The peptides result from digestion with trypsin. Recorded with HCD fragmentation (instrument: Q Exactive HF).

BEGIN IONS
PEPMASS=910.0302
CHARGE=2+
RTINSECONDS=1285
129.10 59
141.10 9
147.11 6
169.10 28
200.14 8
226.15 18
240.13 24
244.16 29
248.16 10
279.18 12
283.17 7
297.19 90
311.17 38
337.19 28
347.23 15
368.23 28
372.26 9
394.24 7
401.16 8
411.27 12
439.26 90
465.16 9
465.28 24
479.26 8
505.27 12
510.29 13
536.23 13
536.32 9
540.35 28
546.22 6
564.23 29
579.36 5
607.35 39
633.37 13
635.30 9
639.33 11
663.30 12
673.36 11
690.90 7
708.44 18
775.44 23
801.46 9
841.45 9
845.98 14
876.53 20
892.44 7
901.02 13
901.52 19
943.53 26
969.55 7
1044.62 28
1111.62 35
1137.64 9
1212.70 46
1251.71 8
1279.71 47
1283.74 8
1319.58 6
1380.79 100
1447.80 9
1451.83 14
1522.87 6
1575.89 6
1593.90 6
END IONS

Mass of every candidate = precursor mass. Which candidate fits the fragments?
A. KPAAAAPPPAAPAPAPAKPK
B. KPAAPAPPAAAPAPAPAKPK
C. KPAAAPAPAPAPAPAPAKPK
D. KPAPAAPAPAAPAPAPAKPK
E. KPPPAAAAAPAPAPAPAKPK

KPAAAPAPAPAPAPAPAKPK, candidate C. Matches (b and y ions) = 24 for A, 23 for B, 27 for C, 22 for D and 17 for E.

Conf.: almost certain, 99%
Fragment matches:
129.10	y1-H2O
141.10	internal-PA-CO
147.11	y1
169.10	internal-PA
200.14	internal-AK
226.15	b2
240.13	internal-PAA
244.16	y2
279.18	b3-H2O
297.19	b3
311.17	internal-PAAA
337.19	internal-APAP
368.23	b4
372.26	y3
394.24	internal-PAKP
411.27	a5
439.26	b5
465.28	internal-PAPAK
479.26	internal-PAAAPA
505.27	internal-PAPAPA
536.32	b6
540.35	y5
579.36	a7
607.35	b7
690.90	y15 2+
708.44	y7
775.44	b9
845.98	y19 2+
876.53	y9
901.02	prec-H2O 2+
901.52	prec-NH3 2+
943.53	b11
1044.62	y11
1111.62	b13
1212.70	y13
1251.71	a15
1279.71	b15
1283.74	y14
1380.79	y15
1447.80	b17
1451.83	y16
1522.87	y17
1575.89	b18
1593.90	y18